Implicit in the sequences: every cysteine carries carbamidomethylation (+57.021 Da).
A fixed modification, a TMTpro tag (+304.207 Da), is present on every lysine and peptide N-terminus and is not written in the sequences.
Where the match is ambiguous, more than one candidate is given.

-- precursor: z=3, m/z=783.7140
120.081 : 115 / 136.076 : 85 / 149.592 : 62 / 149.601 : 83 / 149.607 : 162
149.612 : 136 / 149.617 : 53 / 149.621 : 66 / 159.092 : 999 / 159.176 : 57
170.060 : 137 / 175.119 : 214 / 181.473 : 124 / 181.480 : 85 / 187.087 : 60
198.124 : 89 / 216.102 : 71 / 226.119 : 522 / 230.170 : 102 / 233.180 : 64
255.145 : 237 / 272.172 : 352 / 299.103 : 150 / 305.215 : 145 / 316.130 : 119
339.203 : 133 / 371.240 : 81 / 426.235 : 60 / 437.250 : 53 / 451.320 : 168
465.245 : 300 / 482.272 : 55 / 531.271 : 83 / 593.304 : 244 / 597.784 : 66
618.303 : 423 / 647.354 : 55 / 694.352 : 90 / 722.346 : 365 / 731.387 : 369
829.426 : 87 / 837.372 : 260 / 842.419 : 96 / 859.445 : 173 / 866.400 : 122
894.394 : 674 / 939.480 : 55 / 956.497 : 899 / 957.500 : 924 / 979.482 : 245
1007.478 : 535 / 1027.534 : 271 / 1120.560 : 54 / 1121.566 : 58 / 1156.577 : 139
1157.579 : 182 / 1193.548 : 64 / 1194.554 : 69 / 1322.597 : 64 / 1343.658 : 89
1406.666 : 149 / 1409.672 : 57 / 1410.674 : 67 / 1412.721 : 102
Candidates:
1) CQEN[+0.9840]GLWEAPQISCVPR: confident, 99%
Error: -0.5 ppm
Cleavages seen: 16 of 16
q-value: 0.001
From protein: Brevican core protein (Bcan, Q61361)
Observed mass: 2348.120 Da
Order not fixed by the main ion series: none
Peak identities:
175.119  y1+
272.172  y2+
371.240  y3+
531.271  y4+
618.303  y5+
731.387  y6+
859.445  y7+
956.497  y8+
1027.534  y9+
1156.577  y10+
465.245  b1+
593.304  b2+
722.346  b3+
837.372  b4+
894.394  b5+
1007.478  b6+
1193.548  b7+
1322.597  b8+
255.145  y2-NH3+
842.419  y7-NH3+
437.250  a1+
694.352  a3+
866.400  a5+
979.482  a6+
198.124  int(PQ-CO)
226.119  int(PQ)
316.130  int(WE)
339.203  int(PQI)
426.235  int(PQIS)
159.092  imm W
305.215  intact tag
957.500  y8+ isotope
1157.579  y10+ isotope
1194.554  b7+ isotope

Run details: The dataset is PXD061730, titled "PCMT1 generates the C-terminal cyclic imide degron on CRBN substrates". Organisms in this study: Homo sapiens and Mus musculus. Recorded for this sample: run type: fraction series; material: hippocampus; tmt channels: wild type and Crbn knockout mice (4 each); fraction: 7. Digestion protease: trypsin. Recorded with HCD fragmentation (instrument: Orbitrap Eclipse).